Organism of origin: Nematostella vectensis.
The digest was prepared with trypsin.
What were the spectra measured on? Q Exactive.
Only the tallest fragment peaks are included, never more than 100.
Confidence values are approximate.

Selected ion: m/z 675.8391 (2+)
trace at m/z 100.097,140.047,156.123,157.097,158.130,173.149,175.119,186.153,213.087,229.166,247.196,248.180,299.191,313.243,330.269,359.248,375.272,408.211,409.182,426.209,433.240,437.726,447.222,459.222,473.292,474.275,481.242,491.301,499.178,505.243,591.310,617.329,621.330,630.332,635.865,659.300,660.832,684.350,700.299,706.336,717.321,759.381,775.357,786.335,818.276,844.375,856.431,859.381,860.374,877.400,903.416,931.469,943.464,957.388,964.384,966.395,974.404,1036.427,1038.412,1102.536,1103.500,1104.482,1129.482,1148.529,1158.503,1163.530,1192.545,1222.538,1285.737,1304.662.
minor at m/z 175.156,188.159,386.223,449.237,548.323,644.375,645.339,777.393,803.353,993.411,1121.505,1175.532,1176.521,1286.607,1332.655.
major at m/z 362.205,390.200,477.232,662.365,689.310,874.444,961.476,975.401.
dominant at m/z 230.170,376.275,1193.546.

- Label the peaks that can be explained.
  230.17 (tag ion) | 376.28 (y1) | 390.20 (b1) | 689.31 (b4) | 874.44 (y6) | 662.37 (y4) | 975.40 (b7) | 477.23 (b2) | 961.48 (y7) | 362.21 (a1) | 449.24 (a2) | 548.32 (y3) | 803.35 (b5) | 777.39 (y5) | 645.34 (y4-NH3) | 860.37 (b6) | 491.30 (y2) | 943.46 (y7-H2O) | 499.18 (int PDNGD) | 473.29 (y2-H2O) | 459.22 (b2-H2O) | 437.73 (y6++) | 481.24 (y7++) | 474.28 (y2-NH3) | 775.36 (a5) | 359.25 (y1-NH3) | 957.39 (b7-H2O) | 759.38 (y5-H2O) | 213.09 (int PD) | 856.43 (y6-H2O)

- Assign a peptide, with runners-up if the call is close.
  [+229.1629]-C[+57.0215]SPDNGDK[+229.1629], very strong

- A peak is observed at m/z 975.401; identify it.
  That's b7 at m/z 975.401, in other words the first 7 residues (CSPDNGD), charge 1+.

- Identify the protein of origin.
  Fibrinogen C-terminal domain-containing protein (NEMVEDRAFT_v1g248548, A7T1U4), residues 344 to 351 (shared; other genes: 1).

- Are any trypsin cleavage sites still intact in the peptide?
  Missed sites: 0.